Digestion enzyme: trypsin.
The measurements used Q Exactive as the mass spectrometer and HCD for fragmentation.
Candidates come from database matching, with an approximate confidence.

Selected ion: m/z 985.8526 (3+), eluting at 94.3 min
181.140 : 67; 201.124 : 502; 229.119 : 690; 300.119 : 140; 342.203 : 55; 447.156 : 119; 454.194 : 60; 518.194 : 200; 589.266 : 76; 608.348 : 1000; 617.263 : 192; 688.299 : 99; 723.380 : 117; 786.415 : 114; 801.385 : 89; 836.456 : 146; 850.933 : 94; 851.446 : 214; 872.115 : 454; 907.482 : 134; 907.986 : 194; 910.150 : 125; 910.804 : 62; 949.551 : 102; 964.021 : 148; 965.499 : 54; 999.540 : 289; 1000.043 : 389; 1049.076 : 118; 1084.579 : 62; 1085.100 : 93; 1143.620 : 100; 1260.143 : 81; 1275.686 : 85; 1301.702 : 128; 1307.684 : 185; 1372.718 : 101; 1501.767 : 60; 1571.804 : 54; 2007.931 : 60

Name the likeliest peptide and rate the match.
DLLPSDM[Oxidation]AVALLEAQAGTGHIIDPATSAR[Label:13C(6)]
How sure: 0.99

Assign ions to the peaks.
181.14 → y1
608.35 → y6
723.38 → y7
836.46 → y8
949.55 → y9
1143.62 → y11
1301.70 → y13
1372.72 → y14
1571.80 → y16
786.42 → y16^2
850.93 → y17^2
907.48 → y18^2
964.02 → y19^2
999.54 → y20^2
1049.08 → y21^2
1084.58 → y22^2
1307.68 → y26^2
872.12 → y26^3
229.12 → b2
342.20 → b3
965.50 → b10-CH4SO
201.12 → a2
300.12 → internal PSD
447.16 → internal PSDM[Oxidation]
518.19 → internal PSDM[Oxidation]A
617.26 → internal PSDM[Oxidation]AV
907.99 → y18^2 M+1
1000.04 → y20^2 M+1